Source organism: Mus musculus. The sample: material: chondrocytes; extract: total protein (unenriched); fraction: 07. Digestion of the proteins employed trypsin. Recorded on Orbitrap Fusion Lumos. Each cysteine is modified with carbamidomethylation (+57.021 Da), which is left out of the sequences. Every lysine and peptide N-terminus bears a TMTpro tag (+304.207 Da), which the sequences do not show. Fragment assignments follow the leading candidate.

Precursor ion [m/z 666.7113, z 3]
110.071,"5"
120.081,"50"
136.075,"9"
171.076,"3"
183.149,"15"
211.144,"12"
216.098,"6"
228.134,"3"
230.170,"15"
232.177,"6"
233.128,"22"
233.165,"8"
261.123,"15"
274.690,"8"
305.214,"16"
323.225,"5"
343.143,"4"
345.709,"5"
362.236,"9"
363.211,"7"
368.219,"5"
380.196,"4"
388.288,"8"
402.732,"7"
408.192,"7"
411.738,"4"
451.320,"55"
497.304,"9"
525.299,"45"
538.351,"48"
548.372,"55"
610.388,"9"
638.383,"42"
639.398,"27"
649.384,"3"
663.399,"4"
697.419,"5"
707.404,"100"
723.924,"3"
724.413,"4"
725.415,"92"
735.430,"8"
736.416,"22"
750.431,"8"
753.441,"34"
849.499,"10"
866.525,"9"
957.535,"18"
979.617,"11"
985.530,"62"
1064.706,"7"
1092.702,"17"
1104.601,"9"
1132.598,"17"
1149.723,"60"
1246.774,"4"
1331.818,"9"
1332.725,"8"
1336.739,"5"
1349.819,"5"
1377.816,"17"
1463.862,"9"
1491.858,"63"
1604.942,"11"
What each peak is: y1 (451.320); y2 (538.351); y3 (639.398); y4 (753.441); y5 (866.525); b1 (362.236); b2 (525.299); b3 (638.383); b4 (725.415); b6 (985.530); b7 (1132.598); y4-H2O (735.430); y4-NH3 (736.416); y4-H2O++ (368.219); y5-NH3 (849.499); b4-H2O (707.404); a2 (497.304); a3 (610.388); a4 (697.419); a6 (957.535); a7 (1104.601); int NT (216.098); int IN (228.134); int PY-CO (233.128); int PY (261.123); int PYF (408.192); imm(F) (120.081); imm(Y) (136.075); intact tag (305.214)
Proposed peptide: GYISPYFINTSK
Assignment confidence: 99%
Modifications: only the fixed ones; Formula: C82[13C]14H146N16[15N]4O25; Theoretical neutral mass: 1997.1119 Da; Error: +0.1 ppm